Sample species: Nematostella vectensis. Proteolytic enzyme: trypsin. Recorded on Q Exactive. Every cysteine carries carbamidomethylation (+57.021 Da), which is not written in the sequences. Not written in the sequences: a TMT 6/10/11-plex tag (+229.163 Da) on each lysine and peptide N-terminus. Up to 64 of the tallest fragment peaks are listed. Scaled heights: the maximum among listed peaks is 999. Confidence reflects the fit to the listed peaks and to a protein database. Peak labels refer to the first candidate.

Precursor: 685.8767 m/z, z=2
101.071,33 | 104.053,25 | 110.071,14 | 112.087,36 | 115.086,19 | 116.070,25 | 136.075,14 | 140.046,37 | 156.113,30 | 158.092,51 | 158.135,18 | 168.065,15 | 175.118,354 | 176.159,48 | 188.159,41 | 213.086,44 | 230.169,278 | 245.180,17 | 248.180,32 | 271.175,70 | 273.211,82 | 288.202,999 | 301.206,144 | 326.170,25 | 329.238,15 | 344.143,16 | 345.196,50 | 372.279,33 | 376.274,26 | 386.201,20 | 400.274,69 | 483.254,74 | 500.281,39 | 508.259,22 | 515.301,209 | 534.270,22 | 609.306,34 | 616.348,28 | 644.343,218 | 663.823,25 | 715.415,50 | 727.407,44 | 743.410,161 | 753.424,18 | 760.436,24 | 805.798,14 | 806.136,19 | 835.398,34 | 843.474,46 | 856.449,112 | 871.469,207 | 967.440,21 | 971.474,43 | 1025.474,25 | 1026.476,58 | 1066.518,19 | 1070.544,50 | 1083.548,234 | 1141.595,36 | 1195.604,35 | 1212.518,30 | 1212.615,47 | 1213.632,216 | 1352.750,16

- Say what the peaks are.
  101.071 is Q immonium | 112.087 is R-NH3 immonium | 158.092 is y(1)-NH3 | 175.118 is y(1) | 213.086 is internal-PD | 230.169 is intact tag | 271.175 is y(2)-NH3 | 273.211 is a(1) | 288.202 is y(2) | 301.206 is b(1) | 326.170 is internal-PDL | 344.143 is internal-VDE | 372.279 is a(2) | 386.201 is y(3)-NH3 | 400.274 is b(2) | 483.254 is y(4)-NH3 | 500.281 is y(4) | 515.301 is b(3) | 616.348 is a(4) | 644.343 is b(4) | 715.415 is a(5) | 727.407 is y(6) | 743.410 is b(5) | 843.474 is a(6) | 856.449 is y(7) | 871.469 is b(6) | 971.474 is y(8) | 1066.518 is b(8)-NH3 | 1070.544 is y(9) | 1083.548 is b(8)

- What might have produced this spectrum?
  {"AVDEVQPDLR": "99%"}

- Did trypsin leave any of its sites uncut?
  It has none.

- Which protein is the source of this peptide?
  Vacuolar protein sorting-associated protein 28 homolog (NEMVEDRAFT_v1g95909, A7RWG8), residues 134 to 143.